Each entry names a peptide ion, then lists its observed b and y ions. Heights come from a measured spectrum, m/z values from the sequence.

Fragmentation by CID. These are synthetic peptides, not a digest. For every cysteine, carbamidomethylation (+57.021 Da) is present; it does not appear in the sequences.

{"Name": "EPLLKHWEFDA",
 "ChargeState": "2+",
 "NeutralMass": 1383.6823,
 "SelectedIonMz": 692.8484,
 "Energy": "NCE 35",
 "ms2": [[352.15,166,"y3+"],[579.80,333,"y9++"],[581.37,666,"b5+"],[590.81,333,"b9++"],[628.33,999,"y10++"],[648.32,999,"b10++"],[667.27,166,"y5+"],[804.33,166,"y6+"],[932.43,333,"y7+"]]}

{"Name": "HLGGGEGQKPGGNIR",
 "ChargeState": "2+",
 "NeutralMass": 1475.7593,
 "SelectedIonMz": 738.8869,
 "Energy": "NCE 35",
 "ms2": [[251.15,160,"b2+"],[365.19,10,"b4+"],[422.21,20,"b5+"],[459.27,20,"y4+"],[463.76,20,"y9++"],[516.29,50,"y5+"],[551.26,140,"b6+"],[556.79,20,"y11++"],[585.30,70,"y12++"],[595.29,10,"b13++"],[608.28,30,"b7+"],[613.34,999,"y6+"],[670.36,509,"y14++"],[864.43,360,"b9+"],[869.50,20,"y8+"],[926.52,220,"y9+"],[1055.56,30,"y10+"],[1112.58,40,"y11+"],[1169.60,110,"y12+"],[1189.57,20,"b13+"],[1226.62,669,"y13+"],[1302.65,50,"b14+"],[1339.71,30,"y14+"]]}

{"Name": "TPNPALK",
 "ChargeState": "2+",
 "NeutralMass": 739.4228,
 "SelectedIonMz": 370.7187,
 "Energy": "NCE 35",
 "ms2": [[147.11,50,"y1+"],[199.11,180,"b2+"],[214.65,20,"y4++"],[260.20,50,"y2+"],[271.67,70,"y5++"],[313.15,30,"b3+"],[320.19,999,"y6++"],[331.23,20,"y3+"],[428.29,190,"y4+"],[481.24,20,"b5+"],[542.33,320,"y5+"],[594.32,90,"b6+"],[639.38,160,"y6+"]]}

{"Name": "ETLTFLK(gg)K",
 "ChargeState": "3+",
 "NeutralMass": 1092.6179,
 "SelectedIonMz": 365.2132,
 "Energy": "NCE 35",
 "ms2": [[147.11,60,"y1+"],[195.13,50,"y2++"],[251.67,380,"y3++"],[325.21,859,"y4++"],[344.18,20,"b3+"],[375.73,999,"y5++"],[389.25,40,"y2+"],[432.27,290,"y6++"],[502.33,110,"y3+"],[649.40,10,"y4+"]]}

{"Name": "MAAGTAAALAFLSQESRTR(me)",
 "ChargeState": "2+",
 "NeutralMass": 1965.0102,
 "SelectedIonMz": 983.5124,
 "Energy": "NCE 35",
 "ms2": [[274.12,20,"b3+"],[290.18,60,"y2+"],[432.19,220,"b5+"],[446.28,150,"y3+"],[503.23,170,"b6+"],[533.32,659,"y4+"],[569.30,140,"y9++"],[574.27,230,"b7+"],[604.82,170,"y10++"],[645.30,420,"b8+"],[661.36,210,"y11++"],[662.36,190,"y5+"],[696.88,509,"y12++"],[732.40,330,"y13++"],[758.39,519,"b9+"],[767.92,280,"y14++"],[790.42,110,"y6+"],[818.44,280,"y15++"],[829.42,210,"b10+"],[838.92,190,"b17++"],[846.96,869,"y16++"],[877.45,789,"y7+"],[882.47,639,"y17++"],[917.99,380,"y18++"],[976.49,300,"b11+"],[990.53,140,"y8+"],[1089.58,679,"b12+"],[1137.60,320,"y9+"],[1176.61,70,"b13+"],[1208.64,639,"y10+"],[1304.67,999,"b14+"],[1321.72,180,"y11+"],[1392.76,420,"y12+"],[1433.71,150,"b15+"],[1463.80,210,"y13+"],[1520.74,70,"b16+"],[1534.83,60,"y14+"],[1635.88,20,"y15+"],[1676.84,360,"b17+"],[1692.90,30,"y16+"],[1777.89,699,"b18+"]]}

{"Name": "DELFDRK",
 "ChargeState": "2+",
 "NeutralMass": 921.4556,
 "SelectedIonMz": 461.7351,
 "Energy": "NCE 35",
 "ms2": [[147.11,40,"y1+"],[245.08,759,"b2+"],[283.16,30,"y4++"],[303.21,769,"y2+"],[339.70,719,"y5++"],[358.16,310,"b3+"],[404.22,889,"y6++"],[418.24,350,"y3+"],[505.23,80,"b4+"],[565.31,999,"y4+"],[620.26,220,"b5+"],[678.39,679,"y5+"],[776.36,130,"b6+"]]}

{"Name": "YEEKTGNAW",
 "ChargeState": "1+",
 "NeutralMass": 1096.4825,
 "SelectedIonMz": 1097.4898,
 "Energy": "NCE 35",
 "ms2": [[422.16,100,"b3+"],[447.20,10,"y4+"],[548.25,130,"y5+"],[550.25,120,"b4+"],[651.30,260,"b5+"],[676.34,250,"y6+"],[708.32,90,"b6+"],[805.38,649,"y7+"],[822.36,400,"b7+"],[893.40,999,"b8+"],[934.43,30,"y8+"]]}

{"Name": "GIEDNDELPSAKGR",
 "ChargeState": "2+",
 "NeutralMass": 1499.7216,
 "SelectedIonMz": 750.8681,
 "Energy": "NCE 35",
 "ms2": [[232.14,50,"y2+"],[360.24,50,"y3+"],[415.18,20,"b4+"],[429.25,10,"y8++"],[431.27,30,"y4+"],[518.30,40,"y5+"],[529.23,20,"b5+"],[543.78,170,"y10++"],[601.29,130,"y11++"],[615.36,999,"y6+"],[635.30,10,"b12++"],[644.25,60,"b6+"],[665.82,200,"y12++"],[722.36,40,"y13++"],[728.44,270,"y7+"],[773.29,30,"b7+"],[857.48,210,"y8+"],[886.38,70,"b8+"],[972.51,100,"y9+"],[1086.55,60,"y10+"],[1141.50,30,"b11+"],[1201.58,50,"y11+"],[1269.60,20,"b12+"],[1330.62,20,"y12+"]]}